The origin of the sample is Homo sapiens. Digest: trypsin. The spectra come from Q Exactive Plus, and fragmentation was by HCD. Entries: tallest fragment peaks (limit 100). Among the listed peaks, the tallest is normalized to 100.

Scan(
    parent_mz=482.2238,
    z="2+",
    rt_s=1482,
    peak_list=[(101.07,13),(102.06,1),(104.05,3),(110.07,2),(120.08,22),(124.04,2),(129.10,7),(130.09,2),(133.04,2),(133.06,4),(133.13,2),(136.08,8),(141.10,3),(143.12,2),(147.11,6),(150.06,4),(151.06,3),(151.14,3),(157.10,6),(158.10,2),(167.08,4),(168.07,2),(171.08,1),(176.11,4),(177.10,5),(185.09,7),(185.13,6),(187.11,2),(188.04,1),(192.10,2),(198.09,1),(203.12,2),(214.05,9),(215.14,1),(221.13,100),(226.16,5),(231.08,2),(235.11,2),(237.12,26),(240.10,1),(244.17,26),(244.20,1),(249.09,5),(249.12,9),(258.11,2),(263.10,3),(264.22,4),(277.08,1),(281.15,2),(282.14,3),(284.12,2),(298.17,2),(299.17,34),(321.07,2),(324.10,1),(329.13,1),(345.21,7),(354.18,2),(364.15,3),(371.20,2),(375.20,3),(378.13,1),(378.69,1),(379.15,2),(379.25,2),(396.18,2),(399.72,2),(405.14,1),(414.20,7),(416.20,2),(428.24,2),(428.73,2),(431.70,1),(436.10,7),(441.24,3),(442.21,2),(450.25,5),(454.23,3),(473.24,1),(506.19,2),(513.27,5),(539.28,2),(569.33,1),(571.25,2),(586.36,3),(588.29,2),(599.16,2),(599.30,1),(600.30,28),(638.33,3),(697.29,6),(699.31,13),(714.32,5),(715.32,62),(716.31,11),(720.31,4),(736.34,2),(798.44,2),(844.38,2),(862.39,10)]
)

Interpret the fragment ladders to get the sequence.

The precursor at m/z 482.2238, charge 2+, has a neutral mass of 962.433 Da.

The y series is read from the C-terminus and starts from water plus a proton (19.018):
y1 185.13: +166.11 = R(+10.01)
y2 299.17: +114.04 = N
y3 414.20: +115.03 = D
y4 513.27: +99.07 = V
y5 600.30: +87.03 = S
y6 715.32: +115.02 = D
y7 862.39: +147.07 = F
From the end of the y ladder to the whole peptide (MH+): 101.05 = T

b-ion series, N-terminus onward, starting at 1.007 (a proton):
b2 249.12: +248.11 = maybe F + T; order not shown
b3 364.15: +115.03 = D

The spectrum is assigned to TFDSVDNR[+10.0083], calculated mass 962.433 Da.

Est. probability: 99%
Marked peaks: immonium F 120.08, y1 185.13, internal SV 187.11, a2 221.13, internal FD-28 235.11, b2 249.12, internal FD 263.10, y2-17 282.14, y2 299.17, b3 364.15, y3 414.20, y7^2 431.70, y4 513.27, y5 600.30, y6 715.32, y7-18 844.38, y7 862.39